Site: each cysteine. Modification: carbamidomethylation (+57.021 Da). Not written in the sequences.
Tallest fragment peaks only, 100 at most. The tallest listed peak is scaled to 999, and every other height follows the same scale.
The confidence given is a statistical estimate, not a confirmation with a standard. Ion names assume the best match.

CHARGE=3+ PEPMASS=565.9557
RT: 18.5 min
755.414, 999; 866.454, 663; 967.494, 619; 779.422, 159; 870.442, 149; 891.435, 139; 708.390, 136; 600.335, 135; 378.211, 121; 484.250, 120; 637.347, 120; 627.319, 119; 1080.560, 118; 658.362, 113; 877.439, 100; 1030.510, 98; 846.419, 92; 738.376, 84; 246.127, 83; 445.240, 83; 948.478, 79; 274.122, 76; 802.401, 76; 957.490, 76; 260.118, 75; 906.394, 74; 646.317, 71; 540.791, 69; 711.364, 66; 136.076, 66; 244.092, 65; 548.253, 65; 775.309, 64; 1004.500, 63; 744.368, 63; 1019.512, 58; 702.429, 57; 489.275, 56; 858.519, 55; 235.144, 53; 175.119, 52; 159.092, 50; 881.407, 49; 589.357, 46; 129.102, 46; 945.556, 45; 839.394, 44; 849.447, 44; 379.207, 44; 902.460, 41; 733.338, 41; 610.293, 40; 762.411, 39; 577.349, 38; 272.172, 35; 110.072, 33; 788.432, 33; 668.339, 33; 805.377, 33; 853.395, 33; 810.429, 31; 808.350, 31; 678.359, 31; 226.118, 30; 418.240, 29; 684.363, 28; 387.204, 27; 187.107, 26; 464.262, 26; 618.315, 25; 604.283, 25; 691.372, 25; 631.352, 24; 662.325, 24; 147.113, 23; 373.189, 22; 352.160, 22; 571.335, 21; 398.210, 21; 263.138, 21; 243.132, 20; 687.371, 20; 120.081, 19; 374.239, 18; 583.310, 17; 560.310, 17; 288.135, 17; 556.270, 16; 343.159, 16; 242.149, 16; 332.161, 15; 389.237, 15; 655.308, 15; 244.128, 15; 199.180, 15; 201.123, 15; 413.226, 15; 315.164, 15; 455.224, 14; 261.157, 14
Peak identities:
y1+: 147.113
y2+: 261.157
y5+: 571.335
y6+: 658.362
y7+: 755.414
y7++: 378.211
y8+: 870.442
y9+: 967.494
y9++: 484.250
y10++: 540.791
b3+: 244.092
b4+: 343.159
y1-H2O+: 129.102
y2-NH3+: 244.128
y12-H2O++: 668.339
a4+: 315.164
int. VCI: 373.189
int. CIL: 387.204
int. PDPSGR: 610.293
Shortlist:
  GGEVCILPDPSGRPNK: 0.99
Modifications: only the fixed ones | Matched intensity: 35% | Backbone bonds with an ion: 10 of 15 | From protein: Cytosol aminopeptidase domain-containing protein (PPAR00522_LOCUS12525, A0A7S0V3D5) | Measured neutral mass: 1694.845 Da | Order not shown by the fragments: G1-E3, C5-I6, G12-P14

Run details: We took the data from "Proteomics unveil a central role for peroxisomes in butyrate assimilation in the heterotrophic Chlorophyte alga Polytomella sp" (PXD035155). Sample source (organism): Polytomella sp. SAG 198.80. Recorded for this sample: strain: SAG 198.80; material: cells; medium: HBP medium with butyrate (1 gC/L); time: exponential growth phase. Proteolysis was carried out with trypsin. The mass spectrometer was Q Exactive HF.